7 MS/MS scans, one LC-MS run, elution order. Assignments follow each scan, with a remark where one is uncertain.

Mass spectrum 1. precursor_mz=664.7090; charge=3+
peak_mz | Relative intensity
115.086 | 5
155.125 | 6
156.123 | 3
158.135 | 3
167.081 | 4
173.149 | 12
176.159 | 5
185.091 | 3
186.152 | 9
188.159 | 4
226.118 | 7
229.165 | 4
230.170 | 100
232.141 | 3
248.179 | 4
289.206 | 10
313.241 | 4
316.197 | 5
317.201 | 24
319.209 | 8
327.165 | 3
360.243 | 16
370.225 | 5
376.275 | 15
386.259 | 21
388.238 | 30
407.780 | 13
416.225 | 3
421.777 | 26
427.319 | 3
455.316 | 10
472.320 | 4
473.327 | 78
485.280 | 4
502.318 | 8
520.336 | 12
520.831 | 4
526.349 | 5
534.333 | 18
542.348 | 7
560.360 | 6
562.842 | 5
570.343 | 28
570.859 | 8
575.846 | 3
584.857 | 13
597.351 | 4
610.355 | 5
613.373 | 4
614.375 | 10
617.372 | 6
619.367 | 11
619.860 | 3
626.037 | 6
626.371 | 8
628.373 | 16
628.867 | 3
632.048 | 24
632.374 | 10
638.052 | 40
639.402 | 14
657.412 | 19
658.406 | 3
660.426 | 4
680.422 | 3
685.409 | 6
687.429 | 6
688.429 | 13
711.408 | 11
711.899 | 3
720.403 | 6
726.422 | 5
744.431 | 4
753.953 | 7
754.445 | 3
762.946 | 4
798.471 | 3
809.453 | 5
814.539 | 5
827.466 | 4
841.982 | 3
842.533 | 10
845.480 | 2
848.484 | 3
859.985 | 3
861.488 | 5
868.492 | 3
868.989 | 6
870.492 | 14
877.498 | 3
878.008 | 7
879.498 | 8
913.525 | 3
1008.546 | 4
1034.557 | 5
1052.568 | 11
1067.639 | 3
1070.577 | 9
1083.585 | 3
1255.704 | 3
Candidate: (+229.16)-SAPK(+229.16)PQTS(+79.97)PSPK(+229.16)
ID confidence: 0.90
Lower-ranked matches: (+229.16)-SAPK(+229.16)PQT(+79.97)SPSPK(+229.16) (prob. 0.05)
Localization is not certain.
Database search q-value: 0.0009 | Termini: one end was not made by the enzyme
Fragment ions (top candidate):
tag ion 230.170
a1 289.206
b1 317.201
PQT internal 327.165
a2 360.243
b2-H2O 370.225
y1 376.275
b2 388.238
b4++ 421.777
y2-H2O 455.316
y2 473.327
b6++ 534.333
y3-H2O 542.348
y3 560.360
b7-H2O++ 575.846
b7++ 584.857
b8-H3PO4++ 619.367
precursor-H3PO4+++ 632.048
y4-H2O 639.402
y4 657.412
b10-H3PO4++ 711.408
y10-H3PO4++ 753.953

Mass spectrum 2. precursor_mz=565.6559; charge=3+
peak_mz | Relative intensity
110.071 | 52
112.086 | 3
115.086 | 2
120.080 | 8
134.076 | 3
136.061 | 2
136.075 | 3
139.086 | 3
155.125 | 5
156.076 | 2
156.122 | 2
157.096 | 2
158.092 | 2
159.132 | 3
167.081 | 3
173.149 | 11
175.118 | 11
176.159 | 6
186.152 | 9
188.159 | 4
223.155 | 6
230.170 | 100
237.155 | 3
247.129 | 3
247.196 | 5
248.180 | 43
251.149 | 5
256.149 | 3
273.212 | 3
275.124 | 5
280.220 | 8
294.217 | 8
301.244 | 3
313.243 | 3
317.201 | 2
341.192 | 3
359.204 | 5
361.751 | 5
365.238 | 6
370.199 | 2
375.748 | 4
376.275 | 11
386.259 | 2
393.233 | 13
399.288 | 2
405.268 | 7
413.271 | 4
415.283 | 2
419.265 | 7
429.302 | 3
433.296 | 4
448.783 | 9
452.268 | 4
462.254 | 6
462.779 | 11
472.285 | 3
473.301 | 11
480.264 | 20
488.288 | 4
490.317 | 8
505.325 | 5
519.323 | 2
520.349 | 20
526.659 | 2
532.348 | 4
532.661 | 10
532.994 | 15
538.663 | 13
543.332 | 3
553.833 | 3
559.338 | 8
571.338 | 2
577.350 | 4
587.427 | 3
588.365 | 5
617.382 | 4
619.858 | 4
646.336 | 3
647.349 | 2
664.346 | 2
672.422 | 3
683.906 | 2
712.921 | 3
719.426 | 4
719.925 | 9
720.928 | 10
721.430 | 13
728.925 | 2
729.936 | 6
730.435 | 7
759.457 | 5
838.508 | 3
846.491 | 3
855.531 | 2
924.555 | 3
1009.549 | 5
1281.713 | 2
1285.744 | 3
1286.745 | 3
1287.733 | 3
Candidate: (+229.16)-K(+229.16)YSSLS(+79.97)GGK(+229.16) selected as M+1
ID confidence: 0.99
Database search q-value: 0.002
Fragment ions:
Y immonium 136.075
tag ion 230.170
b1++ 294.217
b2++ 375.748
y1 376.275
y2-H2O 415.283
b3++ 419.265
y2 433.296
b4++ 462.779
y3 490.317
b5++ 519.323
precursor-H3PO4+++ 532.661
precursor-H3PO4+++ isotope 532.994
b6-H3PO4++ 553.833
y4-H3PO4 559.338
b1 587.427
y5-H3PO4 672.422
y6-H3PO4 759.457
y7-H3PO4 846.491
b4 924.555
y8-H3PO4 1009.549

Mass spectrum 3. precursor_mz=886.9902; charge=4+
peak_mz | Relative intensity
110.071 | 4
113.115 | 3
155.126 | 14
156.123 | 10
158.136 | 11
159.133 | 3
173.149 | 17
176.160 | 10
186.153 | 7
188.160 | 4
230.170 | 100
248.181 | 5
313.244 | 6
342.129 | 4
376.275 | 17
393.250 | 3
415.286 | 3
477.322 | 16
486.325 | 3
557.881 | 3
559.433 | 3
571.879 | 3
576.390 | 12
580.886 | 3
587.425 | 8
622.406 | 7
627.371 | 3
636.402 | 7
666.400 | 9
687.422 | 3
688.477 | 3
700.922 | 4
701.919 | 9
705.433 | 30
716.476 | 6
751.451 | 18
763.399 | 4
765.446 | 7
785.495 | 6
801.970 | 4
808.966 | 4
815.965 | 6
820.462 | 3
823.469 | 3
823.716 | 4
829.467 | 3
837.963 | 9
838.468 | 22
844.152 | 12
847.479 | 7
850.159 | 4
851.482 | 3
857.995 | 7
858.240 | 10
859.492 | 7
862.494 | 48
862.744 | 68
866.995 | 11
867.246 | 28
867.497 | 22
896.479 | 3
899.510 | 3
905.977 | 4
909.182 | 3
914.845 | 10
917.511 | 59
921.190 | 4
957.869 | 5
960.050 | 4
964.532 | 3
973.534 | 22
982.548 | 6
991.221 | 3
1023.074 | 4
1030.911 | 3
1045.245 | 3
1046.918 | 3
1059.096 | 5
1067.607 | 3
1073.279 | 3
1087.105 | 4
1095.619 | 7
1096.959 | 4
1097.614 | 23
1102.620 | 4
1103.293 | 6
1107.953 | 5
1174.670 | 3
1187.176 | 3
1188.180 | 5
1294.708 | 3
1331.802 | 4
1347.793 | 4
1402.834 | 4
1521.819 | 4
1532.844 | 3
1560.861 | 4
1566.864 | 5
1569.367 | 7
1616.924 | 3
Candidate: (+229.16)-K(+229.16)ESK(+229.16)EEETS(+79.97)IDVAGK(+229.16)PN(+0.98)EVTK(+229.16)
ID confidence: 0.90
Fragment ions:
tag ion 230.170
PN(+0.98)E internal 342.129
y1 376.275
b3-H2O++ 393.250
y2 477.322
AGK(+229.16) internal 486.325
a1 559.433
b4-H2O++ 571.879
y3 576.390
b4++ 580.886
b1 587.425
b5-H2O++ 636.402
y8++ 666.400
y4-H2O 687.422
a2 688.477
b6-H2O++ 700.922
y9++ 701.919
y4 705.433
b2 716.476
y10++ 751.451
b7-H2O++ 765.446
b3-H2O 785.495
y11++ 808.966
b8-H2O++ 815.965
y5 820.462
precursor-H3PO4++++ 862.494
precursor-H3PO4++++ isotope 862.744
y6-H2O 899.510
y6 917.511
b11-H3PO4++ 973.534
b12-H3PO4++ 1023.074
b14-H3PO4++ 1087.105
y8 1331.802
y9 1402.834
y11 1616.924

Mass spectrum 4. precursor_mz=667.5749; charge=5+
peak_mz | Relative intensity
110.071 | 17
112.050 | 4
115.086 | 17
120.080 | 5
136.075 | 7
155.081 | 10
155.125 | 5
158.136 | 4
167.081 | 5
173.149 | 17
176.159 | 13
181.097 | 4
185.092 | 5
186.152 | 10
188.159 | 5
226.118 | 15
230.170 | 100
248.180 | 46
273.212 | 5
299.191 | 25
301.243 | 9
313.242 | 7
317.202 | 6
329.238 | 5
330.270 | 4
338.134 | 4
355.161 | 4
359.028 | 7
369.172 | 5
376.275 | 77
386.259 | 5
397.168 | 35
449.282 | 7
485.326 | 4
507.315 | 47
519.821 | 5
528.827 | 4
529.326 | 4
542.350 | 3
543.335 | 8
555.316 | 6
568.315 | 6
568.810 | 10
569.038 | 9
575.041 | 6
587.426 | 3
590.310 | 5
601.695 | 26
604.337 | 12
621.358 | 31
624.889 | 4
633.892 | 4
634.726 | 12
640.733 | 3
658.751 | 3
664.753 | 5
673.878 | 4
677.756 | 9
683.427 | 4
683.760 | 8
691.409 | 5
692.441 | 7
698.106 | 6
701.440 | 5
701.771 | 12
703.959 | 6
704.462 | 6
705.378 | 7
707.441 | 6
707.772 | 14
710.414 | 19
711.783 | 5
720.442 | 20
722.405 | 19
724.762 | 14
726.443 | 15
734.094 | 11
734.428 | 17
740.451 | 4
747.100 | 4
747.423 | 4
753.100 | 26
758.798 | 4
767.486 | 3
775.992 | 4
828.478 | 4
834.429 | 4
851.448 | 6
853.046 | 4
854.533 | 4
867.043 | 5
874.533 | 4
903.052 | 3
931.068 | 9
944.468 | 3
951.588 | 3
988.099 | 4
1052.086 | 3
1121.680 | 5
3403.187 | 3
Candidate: (+229.16)-S(+79.97)PGVEK(+229.16)PIVK(+229.16)PTAGAGPQETNMK(+229.16) selected as M+1
ID confidence: 0.95
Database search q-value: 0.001
Fragment ions:
AGP internal 226.118
tag ion 230.170
PQE internal 355.161
a1 369.172
y1 376.275
b1 397.168
y2 507.315
b6-H3PO4++ 519.821
b6++ 568.810
b10+++ 601.695
y3-NH3 604.337
y3 621.358
b8-H3PO4++ 624.889
b8++ 673.878
VEK(+229.16)P internal 683.427
b13+++ 691.409
y4-NH3 705.378
b14+++ 710.414
y4 722.405
b15+++ 734.094
b15+++ isotope 734.428
PGVEK(+229.16) internal 740.451
b16+++ 753.100
y5-NH3 834.429
y5 851.448
b10-H3PO4++ 853.046

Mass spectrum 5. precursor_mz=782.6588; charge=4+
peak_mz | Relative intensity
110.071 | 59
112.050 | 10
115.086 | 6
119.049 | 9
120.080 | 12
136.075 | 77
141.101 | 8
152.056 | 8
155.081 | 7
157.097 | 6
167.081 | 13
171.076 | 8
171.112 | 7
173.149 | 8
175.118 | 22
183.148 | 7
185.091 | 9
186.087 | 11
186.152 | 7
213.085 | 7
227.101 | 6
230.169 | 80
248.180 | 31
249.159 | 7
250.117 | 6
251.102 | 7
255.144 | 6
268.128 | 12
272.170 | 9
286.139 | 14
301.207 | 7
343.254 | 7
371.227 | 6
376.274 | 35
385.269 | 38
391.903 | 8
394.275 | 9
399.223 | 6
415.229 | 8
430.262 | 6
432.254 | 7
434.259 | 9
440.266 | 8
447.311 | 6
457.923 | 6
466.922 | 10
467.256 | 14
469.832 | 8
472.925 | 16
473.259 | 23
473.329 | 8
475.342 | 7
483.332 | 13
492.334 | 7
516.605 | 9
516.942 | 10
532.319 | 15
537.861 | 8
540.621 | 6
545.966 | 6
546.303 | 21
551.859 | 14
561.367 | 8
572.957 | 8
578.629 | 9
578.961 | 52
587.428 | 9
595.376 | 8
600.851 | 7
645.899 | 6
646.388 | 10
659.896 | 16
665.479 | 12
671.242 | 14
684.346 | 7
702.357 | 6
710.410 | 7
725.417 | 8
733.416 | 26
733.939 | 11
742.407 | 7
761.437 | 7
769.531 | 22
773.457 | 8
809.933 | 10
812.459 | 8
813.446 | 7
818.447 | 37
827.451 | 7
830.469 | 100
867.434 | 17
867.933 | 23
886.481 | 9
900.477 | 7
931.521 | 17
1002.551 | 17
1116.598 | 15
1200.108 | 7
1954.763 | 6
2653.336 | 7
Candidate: (+229.16)-K(+229.16)LS(+79.97)PVHSEMADYINATPSTLLGSR selected as M+2
ID confidence: 0.99
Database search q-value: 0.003
Fragment ions:
H immonium 110.071
Y immonium 136.075
PS-CO internal 157.097
PS-H2O internal 167.081
LG internal 171.112
y1 175.118
PS internal 185.091
NA internal 186.087
tag ion 230.169
TPS-H2O internal 268.128
TPS internal 286.139
LLGS internal 371.227
b3-H3PO4++ 385.269
PSTL internal 399.223
y4-NH3 415.229
y4 432.254
b3++ 434.259
b8+++ 472.925
b8+++ isotope 473.259
b5-H3PO4++ 483.332
b9+++ 516.605
b9+++ isotope 516.942
b5++ 532.319
b6-H3PO4++ 551.859
b11+++ 578.629
b11+++ isotope 578.961
b1 587.428
b7-H3PO4++ 595.376
b6++ 600.851
y6 646.388
b8-H3PO4++ 659.896
b9-H3PO4++ 725.417
y7 733.416
b3-H3PO4 769.531
b10++ 809.933
y8-H2O 812.459
y8-NH3 813.446
b11-H3PO4++ 818.447
y8 830.469
b11++ 867.434
b11++ isotope 867.933
y9 931.521
y10 1002.551
y11 1116.598

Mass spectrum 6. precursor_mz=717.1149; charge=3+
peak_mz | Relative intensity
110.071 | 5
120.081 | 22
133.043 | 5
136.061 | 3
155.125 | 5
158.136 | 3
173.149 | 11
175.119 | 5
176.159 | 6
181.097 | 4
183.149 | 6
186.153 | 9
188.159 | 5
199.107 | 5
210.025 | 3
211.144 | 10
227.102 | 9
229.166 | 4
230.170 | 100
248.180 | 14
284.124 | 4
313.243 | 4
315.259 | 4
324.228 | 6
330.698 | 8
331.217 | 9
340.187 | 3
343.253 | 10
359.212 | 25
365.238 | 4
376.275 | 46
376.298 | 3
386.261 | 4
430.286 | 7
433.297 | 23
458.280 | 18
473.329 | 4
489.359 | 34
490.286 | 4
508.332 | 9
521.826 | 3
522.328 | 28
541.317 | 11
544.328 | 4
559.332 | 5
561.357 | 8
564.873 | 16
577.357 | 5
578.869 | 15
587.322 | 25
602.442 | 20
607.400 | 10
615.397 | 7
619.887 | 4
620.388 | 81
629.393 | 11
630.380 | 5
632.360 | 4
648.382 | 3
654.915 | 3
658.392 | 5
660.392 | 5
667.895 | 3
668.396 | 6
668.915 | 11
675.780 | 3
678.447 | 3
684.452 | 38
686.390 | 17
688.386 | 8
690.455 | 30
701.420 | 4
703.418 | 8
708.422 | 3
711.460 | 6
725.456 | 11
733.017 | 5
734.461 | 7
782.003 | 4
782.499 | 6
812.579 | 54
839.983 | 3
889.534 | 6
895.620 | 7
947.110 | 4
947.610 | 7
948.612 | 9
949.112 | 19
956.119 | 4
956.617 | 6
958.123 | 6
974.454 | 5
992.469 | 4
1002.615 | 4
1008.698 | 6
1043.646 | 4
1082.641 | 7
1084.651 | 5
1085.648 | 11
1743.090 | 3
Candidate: (+229.16)-EVEVK(+229.16)LT(+79.97)PLILK(+229.16)
ID confidence: 0.99
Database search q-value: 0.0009
Fragment ions:
PL-CO internal 183.149
PL internal 211.144
tag ion 230.170
PLI internal 324.228
a1 331.217
b1 359.212
y1 376.275
a2 430.286
b2 458.280
y2 489.359
b5++ 522.328
a3 559.332
b6++ 578.869
b3 587.322
y3 602.442
b7-H3PO4++ 620.388
a4 658.392
b8-H3PO4++ 668.915
precursor-H3PO4+++ 684.452
b4 686.390
b9-H3PO4++ 725.456
y9-H3PO4++ 733.017
y9++ 782.003
y9++ isotope 782.499
y5 812.579
y6-H3PO4 895.620
y7-H3PO4 1008.698
b5 1043.646

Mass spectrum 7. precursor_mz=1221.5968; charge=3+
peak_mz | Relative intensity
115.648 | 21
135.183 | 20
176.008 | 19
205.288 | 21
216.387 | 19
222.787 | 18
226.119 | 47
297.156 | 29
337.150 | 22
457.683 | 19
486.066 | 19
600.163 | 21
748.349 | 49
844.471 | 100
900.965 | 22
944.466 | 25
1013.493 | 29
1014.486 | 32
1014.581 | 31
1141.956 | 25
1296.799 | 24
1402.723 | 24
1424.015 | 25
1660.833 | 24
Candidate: (+229.16)-SC(+57.02)SPSPVS(+79.97)PQVQPQAADTISDSVAVPASLLGMR selected as M+1
ID confidence: 0.50
Fragment ions:
PQA internal 297.156
b5 748.349
y8 844.471
b7 944.466
b8-H3PO4 1013.493
y10 1014.581
y14 1402.723

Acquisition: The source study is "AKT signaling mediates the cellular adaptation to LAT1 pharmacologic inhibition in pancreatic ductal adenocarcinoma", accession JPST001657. Species: Homo sapiens. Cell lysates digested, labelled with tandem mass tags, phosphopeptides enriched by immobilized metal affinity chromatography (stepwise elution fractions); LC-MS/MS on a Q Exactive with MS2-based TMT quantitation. Proteolysis: trypsin. Data acquired on Q Exactive.